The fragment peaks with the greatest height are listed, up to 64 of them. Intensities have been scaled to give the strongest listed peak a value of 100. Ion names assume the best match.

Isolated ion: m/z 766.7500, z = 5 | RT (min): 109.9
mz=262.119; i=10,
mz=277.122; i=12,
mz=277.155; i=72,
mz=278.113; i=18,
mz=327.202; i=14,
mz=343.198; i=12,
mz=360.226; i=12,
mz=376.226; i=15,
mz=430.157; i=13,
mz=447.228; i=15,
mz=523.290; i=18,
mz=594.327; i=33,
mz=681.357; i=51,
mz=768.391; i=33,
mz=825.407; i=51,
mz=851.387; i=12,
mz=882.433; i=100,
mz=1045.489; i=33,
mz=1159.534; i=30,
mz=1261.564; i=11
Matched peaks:
360.226 → y3 +NVK
594.327 → y5 +AY
681.357 → y6 +S
768.391 → y7 +S
825.407 → y8 +G
882.433 → y9 +G
1045.489 → y10 +Y
1159.534 → y11 +N
277.155 → b2 +YL
376.226 → b3 +V
523.290 → b4 +F
343.198 → y3-17
262.119 → NF internal
278.113 → NY internal
430.157 → QGED internal
Peptide: YLVFEASTGTENYQGEDQIYNFTNYGGSSAYNVK
Estimated confidence: good
Competing matches: nothing close
PTMs: none | Elemental formula: C171H241N41O60 | Share of listed intensity explained: 89% | Bond coverage: 11 of 33 | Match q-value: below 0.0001 | Organism: Streptococcus mutans

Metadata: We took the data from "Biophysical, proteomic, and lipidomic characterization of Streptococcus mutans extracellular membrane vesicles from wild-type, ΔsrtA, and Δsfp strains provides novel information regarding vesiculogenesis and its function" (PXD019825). The sample is from Streptococcus mutans serotype C. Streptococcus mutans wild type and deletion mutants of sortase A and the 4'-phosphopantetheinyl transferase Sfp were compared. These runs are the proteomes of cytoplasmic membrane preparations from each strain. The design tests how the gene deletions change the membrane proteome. Sample conditions: material: cytoplasmic membrane; medium: Terleckyj defined medium; genotype: sfp deletion. Digest: trypsin. For these measurements the instrument was Q Exactive HF.